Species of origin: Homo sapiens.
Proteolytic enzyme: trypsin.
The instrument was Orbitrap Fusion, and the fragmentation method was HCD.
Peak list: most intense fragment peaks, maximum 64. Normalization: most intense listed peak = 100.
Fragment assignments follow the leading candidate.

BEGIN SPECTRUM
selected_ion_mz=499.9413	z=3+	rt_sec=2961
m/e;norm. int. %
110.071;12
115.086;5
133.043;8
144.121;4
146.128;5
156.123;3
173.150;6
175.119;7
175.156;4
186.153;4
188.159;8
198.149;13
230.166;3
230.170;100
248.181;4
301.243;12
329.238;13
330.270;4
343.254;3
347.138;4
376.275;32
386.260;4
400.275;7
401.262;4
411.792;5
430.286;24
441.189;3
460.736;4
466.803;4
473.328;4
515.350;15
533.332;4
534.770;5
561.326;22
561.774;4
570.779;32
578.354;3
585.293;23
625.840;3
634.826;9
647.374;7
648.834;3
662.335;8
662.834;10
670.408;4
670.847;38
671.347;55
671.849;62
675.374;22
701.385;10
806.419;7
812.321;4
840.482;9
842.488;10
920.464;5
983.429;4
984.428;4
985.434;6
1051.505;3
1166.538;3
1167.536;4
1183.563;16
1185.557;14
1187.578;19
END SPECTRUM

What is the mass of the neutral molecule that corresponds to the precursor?
The neutral mass is 1496.802 Da, from (m/z − 1.00728) × 3.

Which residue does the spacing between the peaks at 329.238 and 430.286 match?
The peaks are 101.048 apart, matching threonine (T) with residue mass 101.048.

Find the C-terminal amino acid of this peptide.
Lysine, written K.

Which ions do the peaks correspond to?
  376.28 y1
  534.77 y6²⁺
  585.29 y7²⁺
  329.24 b1
  430.29 b2
  561.33 b3
  675.37 b4
  561.77 b7²⁺
  515.35 y2-NH3
  920.46 y5-NH3
  460.74 y5-NH3²⁺
  1051.51 y6-NH3
  301.24 a1
  533.33 a3
  647.37 a4
  347.14 int TMN
  133.04 immonium C(cam)
  230.17 whole tag

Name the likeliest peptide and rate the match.
(tmt)-VTMNMC(cam)RK(tmt) [high, 99%]

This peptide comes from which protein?
Alpha-2-macroglobulin (A2M, Q7SIH1, Bos taurus), residues 264 to 271.

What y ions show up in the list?
y1, y6 and y7.

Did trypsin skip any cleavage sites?
Missed cleavage count: 1; located after R7.